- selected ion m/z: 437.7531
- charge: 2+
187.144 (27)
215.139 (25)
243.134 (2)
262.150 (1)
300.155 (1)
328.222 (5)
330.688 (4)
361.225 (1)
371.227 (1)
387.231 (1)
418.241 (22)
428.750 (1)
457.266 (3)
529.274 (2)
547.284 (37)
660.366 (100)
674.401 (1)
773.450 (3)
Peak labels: 660.366 is y6, 547.284 is y5, 187.144 is a2, 215.139 is b2, 418.241 is y4, 328.222 is b3, 330.688 is y6^2, 773.450 is y7, 457.266 is b4, 243.134 is internal LE, 529.274 is y5-H2O, 262.150 is y2, 428.750 is parent-H2O^2, 361.225 is y3, 300.155 is internal LEG, 387.231 is y7^2
Putative peptide: TLLEGVSR
Assignment confidence: confident
Modified residues: none; Chemical formula: C37H67N11O13; Calculated mass: 873.4920 Da; Precursor mass error: -0.4 ppm; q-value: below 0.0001; Protein's organism: Sus scrofa; Observed mass: 873.492 Da; Order not shown by the fragments: S7-R8

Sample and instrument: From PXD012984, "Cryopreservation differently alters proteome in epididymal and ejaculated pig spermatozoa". The sample analysed here came from Sus scrofa domesticus. Sample conditions: material: spermatozoa. The peptides come from proteins digested with trypsin. The experiment used TripleTOF 5600 as its mass spectrometer.